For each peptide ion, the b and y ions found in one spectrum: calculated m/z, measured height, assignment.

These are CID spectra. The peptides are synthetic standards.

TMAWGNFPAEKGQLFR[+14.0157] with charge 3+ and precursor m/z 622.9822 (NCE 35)
233.10 6 b2
304.13 4 b3
490.21 4 b4
530.30 6 y9(2+)
603.84 2 y10(2+)
661.28 5 b6
689.37 17 y12(2+)
782.41 17 y13(2+)
817.93 100 y14(2+)

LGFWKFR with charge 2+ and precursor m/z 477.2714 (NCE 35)
171.11 3 b2
175.12 7 y1
318.18 14 b3
318.68 3 y4(2+)
322.19 26 y2
392.22 87 y5(2+)
420.73 100 y6(2+)
450.28 37 y3
504.26 9 b4
632.36 2 b5
636.36 55 y4
779.42 4 b6
783.43 13 y5
840.45 12 y6

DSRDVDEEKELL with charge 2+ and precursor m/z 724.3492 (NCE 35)
245.19 2 y2
359.17 5 b3
374.23 2 y3
474.19 13 b4
502.32 9 y4
537.74 13 b9(2+)
545.27 23 y9(2+)
573.26 25 b5
602.26 100 b10(2+)
623.32 3 y10(2+)
631.37 11 y5
658.80 79 b11(2+)
666.84 79 y11(2+)
688.29 54 b6
760.41 21 y6
817.33 37 b7
875.44 4 y7
946.37 71 b8
974.50 6 y8
1074.47 33 b9
1089.53 2 y9
1203.51 5 b10

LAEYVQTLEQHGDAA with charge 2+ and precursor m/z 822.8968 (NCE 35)
314.17 6 b3
364.15 4 y7(2+)
420.70 1 y8(2+)
470.20 8 y5
471.22 3 y9(2+)
477.23 11 b4
576.30 27 b5
584.78 1 y11(2+)
598.26 11 y6
656.83 10 b11(2+)
666.31 3 y12(2+)
685.34 1 b12(2+)
704.36 27 b6
727.30 57 y7
730.84 20 y13(2+)
742.85 100 b13(2+)
766.35 4 y14(2+)
778.37 99 b14(2+)
805.41 42 b7
840.38 25 y8
918.49 29 b8
941.43 45 y9
1047.54 12 b9
1069.49 46 y10
1168.56 22 y11
1175.59 6 b10
1312.65 4 b11
1331.62 11 y12
1369.67 1 b12
1460.67 2 y13
1484.70 2 b13

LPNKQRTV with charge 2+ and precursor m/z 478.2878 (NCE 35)
211.14 3 b2
316.20 1 y5(2+)
325.19 3 b3
369.22 4 b6(2+)
373.22 21 y6(2+)
375.24 5 y3
419.75 10 b7(2+)
421.75 100 y7(2+)
453.28 7 b4
503.29 20 y4
581.34 1 b5
631.39 9 y5
737.44 1 b6
745.43 17 y6
842.48 2 y7

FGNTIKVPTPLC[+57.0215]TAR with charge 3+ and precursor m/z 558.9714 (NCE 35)
205.10 5 b2
319.14 6 b3
347.20 5 y3
359.19 100 y6(2+)
380.72 2 b7(2+)
420.19 13 b4
429.25 5 b8(2+)
458.24 30 y8(2+)
479.77 29 b9(2+)
507.23 25 y4
507.77 19 y9(2+)
528.30 3 b10(2+)
533.27 14 b5
571.82 11 y10(2+)
584.84 11 b11(2+)
620.32 14 y5
628.36 21 y11(2+)
661.37 2 b6
664.86 3 b12(2+)
678.89 14 y12(2+)
715.38 3 b13(2+)
717.37 54 y6
735.91 16 y13(2+)
760.44 22 b7
764.42 6 y14(2+)
818.42 3 y7
915.47 5 y8
958.54 30 b9

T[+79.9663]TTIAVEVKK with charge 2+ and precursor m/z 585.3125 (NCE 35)
275.21 16 y2
283.07 13 b2
301.70 2 y5(2+)
337.22 6 y6(2+)
374.28 44 y3
384.12 12 b3
393.76 6 y7(2+)
444.28 56 y8(2+)
494.81 5 y9(2+)
497.20 22 b4
503.32 83 y4
512.26 7 b9(2+)
568.24 69 b5
602.39 35 y5
667.31 4 b6
673.42 100 y6
786.51 39 y7
796.35 10 b7
887.56 40 y8
895.42 4 b8
1023.51 9 b9

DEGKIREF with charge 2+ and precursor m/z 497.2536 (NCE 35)
166.09 3 y1
245.08 8 b2
302.10 5 b3
346.71 5 y5(2+)
350.19 3 b6(2+)
375.22 100 y6(2+)
414.71 15 b7(2+)
439.74 74 y7(2+)
451.23 28 y3
543.28 6 b5
564.31 65 y4
692.41 7 y5
699.38 4 b6
749.43 29 y6
828.42 3 b7

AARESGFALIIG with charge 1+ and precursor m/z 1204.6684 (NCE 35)
428.23 9 b4
515.26 5 b5
572.28 4 b6
690.42 2 y7
719.35 12 b7
790.38 21 b8
903.47 42 b9
1016.55 81 b10
1062.59 35 y10
1129.64 100 b11
1133.63 12 y11

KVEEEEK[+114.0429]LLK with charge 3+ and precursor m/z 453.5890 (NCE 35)
130.60 1 y2(2+)
147.11 31 y1
187.14 2 y3(2+)
228.17 5 b2
260.20 44 y2
308.21 17 y4(2+)
357.21 16 b3
372.73 11 y5(2+)
373.28 47 y3
437.26 9 y6(2+)
486.26 27 b4
493.74 24 b7(2+)
501.78 18 y7(2+)
550.29 33 b8(2+)
566.30 8 y8(2+)
606.83 83 b9(2+)
615.30 100 b5
744.34 36 b6
873.50 3 y6
986.48 4 b7
1002.55 2 y7
1099.56 1 b8

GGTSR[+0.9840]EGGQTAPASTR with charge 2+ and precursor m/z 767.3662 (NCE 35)
276.17 2 y2
363.20 5 y3
434.24 2 y4
460.22 1 b5
531.29 100 y5
589.26 2 b6
602.33 17 y6
616.30 2 y12(2+)
659.82 3 y13(2+)
703.30 16 b8
710.34 2 y14(2+)
831.36 7 b9
888.45 6 y9
932.41 5 b10
945.47 22 y10
1003.44 25 b11
1074.52 18 y11
1171.53 4 b13
1258.57 1 b14
1359.61 1 b15

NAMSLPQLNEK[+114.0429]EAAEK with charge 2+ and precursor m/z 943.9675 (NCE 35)
276.16 4 y2
317.13 2 b3
347.19 2 y3
404.16 4 b4
418.23 3 y4
516.75 1 y8(2+)
517.24 3 b5
547.27 2 y5
685.85 32 y11(2+)
742.36 12 b7
770.87 1 b13(2+)
785.91 11 y13(2+)
789.41 4 y6
806.39 2 b14(2+)
851.43 16 y14(2+)
855.44 3 b8
870.91 3 b15(2+)
886.95 8 y15(2+)
918.45 6 y7
969.48 2 b9
1032.50 12 y8
1098.52 2 b10
1145.58 6 y9
1273.64 2 y10
1340.66 2 b11
1370.69 100 y11
1469.71 2 b12
1483.78 5 y12
1540.74 2 b13
1570.81 6 y13
1611.78 2 b14
1740.82 1 b15

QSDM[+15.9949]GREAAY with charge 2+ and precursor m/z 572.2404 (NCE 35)
182.08 47 y1
216.10 5 b2
253.12 29 y2
324.16 3 y3
331.12 5 b3
407.18 5 y7(2+)
410.67 8 b7(2+)
446.18 24 b8(2+)
453.20 5 y4
464.70 21 y8(2+)
478.16 5 b4
481.70 100 b9(2+)
508.21 8 y9(2+)
535.18 5 b5
609.30 5 y5
666.32 18 y6
691.28 8 b6
813.36 11 y7
820.33 5 b7
891.36 16 b8
928.38 18 y8
962.40 18 b9
1015.41 3 y9